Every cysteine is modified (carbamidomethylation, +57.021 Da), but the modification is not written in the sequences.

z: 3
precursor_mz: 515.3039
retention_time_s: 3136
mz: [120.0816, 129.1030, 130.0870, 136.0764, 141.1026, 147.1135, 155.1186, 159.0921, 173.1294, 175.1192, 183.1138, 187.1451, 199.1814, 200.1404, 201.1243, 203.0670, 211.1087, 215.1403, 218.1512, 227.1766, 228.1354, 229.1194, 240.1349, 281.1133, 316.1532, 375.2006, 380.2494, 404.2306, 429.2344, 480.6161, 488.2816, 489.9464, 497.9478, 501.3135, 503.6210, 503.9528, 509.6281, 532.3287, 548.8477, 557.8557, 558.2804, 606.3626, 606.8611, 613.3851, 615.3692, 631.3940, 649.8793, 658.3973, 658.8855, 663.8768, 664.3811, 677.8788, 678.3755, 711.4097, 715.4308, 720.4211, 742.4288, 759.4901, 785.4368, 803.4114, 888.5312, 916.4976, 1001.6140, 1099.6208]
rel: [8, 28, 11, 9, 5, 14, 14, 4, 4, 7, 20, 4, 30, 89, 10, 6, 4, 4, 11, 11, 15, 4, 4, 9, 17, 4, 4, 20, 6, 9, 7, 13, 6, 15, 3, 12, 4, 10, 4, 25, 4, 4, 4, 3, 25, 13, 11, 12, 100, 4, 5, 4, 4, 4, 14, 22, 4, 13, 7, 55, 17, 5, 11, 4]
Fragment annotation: 147.11 [y1] | 218.15 [y2] | 404.23 [y3] | 532.33 [y4] | 631.39 [y5] | 759.49 [y6] | 380.25 [y6++] | 888.53 [y7] | 1001.61 [y8] | 501.31 [y8++] | 557.86 [y9++] | 615.37 [y10++] | 658.89 [y11++] | 715.43 [y12++] | 228.14 [b2] | 663.88 [b11++] | 129.10 [y1-H2O] | 130.09 [y1-NH3] | 201.12 [y2-NH3] | 548.85 [y9-H2O++] | 606.36 [y10-H2O++] | 606.86 [y10-NH3++] | 649.88 [y11-H2O++] | 211.11 [b2-NH3] | 200.14 [a2] | 509.63 [precursor-NH3+++] | 199.18 [int. LL-CO] | 203.07 [int. SD] | 227.18 [int. LL] | 229.12 [int. DL] | 316.15 [int. LSD] | 429.23 [int. LSDL] | 159.09 [immonium W] | 664.38 [b11++ iso1]
ID: NLSDLLEKVKWAK, almost certain
Modified residues: none
Chemical formula: C71H118N18O20
Monoisotopic mass: 1542.8770 Da
Mass error: +8.3 ppm
Share of listed intensity explained: 67%
Bonds covered: 12 of 12
Precursor neutral mass: 1542.890 Da

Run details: Sample from Homo sapiens. The sample was digested using trypsin. Which fragmentation method? HCD.